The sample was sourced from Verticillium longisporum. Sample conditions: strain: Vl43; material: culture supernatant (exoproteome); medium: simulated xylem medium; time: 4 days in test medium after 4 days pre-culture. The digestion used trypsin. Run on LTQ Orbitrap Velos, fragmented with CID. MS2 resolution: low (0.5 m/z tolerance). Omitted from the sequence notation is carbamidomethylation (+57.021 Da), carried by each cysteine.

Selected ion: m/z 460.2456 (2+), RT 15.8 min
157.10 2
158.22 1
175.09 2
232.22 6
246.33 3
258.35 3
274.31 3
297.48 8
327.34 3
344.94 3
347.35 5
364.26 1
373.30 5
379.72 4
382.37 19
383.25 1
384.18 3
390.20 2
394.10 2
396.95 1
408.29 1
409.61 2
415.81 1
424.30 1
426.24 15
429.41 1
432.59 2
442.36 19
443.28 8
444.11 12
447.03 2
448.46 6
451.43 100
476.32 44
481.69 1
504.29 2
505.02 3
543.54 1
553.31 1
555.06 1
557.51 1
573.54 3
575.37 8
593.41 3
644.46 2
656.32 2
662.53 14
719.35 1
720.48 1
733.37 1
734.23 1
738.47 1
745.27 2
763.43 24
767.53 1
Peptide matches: {"GVTSVETAR": "very high, 99%"}
Chemical formula: C37H66N12O15
Theoretical neutral mass: 918.4771 Da
Precursor error: -0.4 ppm
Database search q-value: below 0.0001
Stretches of unproven order: G1-V2, A8-R9
Identified fragments: 246.33: y2; 347.35: y3; 476.32: y4; 575.37: y5; 662.53: y6; 763.43: y7; 382.37: y7^2; 258.35: b3; 444.11: b5; 573.54: b6; 327.34: b4-H2O; 426.24: b5-H2O; 451.43: prec-H2O^2